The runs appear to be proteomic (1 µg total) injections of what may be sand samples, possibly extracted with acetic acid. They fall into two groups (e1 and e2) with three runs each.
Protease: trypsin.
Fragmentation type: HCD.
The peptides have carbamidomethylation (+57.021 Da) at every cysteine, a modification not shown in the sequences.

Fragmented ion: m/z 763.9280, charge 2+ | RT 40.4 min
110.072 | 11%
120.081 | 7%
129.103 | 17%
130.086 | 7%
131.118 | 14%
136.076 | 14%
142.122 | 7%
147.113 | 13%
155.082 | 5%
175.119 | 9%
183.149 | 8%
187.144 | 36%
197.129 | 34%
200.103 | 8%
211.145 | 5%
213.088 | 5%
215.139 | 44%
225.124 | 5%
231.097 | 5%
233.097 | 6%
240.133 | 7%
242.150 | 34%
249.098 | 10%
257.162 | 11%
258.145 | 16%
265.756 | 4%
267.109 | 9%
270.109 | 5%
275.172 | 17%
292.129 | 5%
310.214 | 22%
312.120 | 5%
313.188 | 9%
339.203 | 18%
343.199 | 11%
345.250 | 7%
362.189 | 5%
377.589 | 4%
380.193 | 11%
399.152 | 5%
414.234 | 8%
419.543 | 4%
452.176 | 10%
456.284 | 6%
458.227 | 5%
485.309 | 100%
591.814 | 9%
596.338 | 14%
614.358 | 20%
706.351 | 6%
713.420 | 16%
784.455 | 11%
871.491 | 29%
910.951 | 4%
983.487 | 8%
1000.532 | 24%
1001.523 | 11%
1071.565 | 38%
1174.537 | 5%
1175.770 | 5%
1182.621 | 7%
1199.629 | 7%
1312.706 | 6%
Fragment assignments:
- 147.113: y1
- 275.172: y2
- 485.309: y4
- 614.358: y5
- 713.420: y6
- 784.455: y7
- 871.491: y8
- 1000.532: y9
- 1071.565: y10
- 1199.629: y11
- 1312.706: y12
- 215.139: b2
- 456.284: b4
- 129.103: y1-18
- 130.086: y1-17
- 257.162: y2-18
- 258.145: y2-17
- 596.338: y5-18
- 197.129: b2-18
- 310.214: b3-18
- 187.144: a2
- 183.149: internal PL-28
- 200.103: internal QA
- 211.145: internal PL
- 242.150: internal LQ
- 313.188: internal LQA
- 339.203: internal PLQ
- 343.199: internal TLQ
- 414.234: internal TLQA
Top candidate: ITLQAESAVEPLQK
Match confidence: confident
Modified residues: none; Monoisotopic mass: 1525.8352 Da; Intensity explained: 71%; Backbone bonds with an ion: 11 of 13; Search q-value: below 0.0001; Precursor neutral mass: 1525.841 Da; Residues whose order the peaks leave open: I1-T2, P11-L12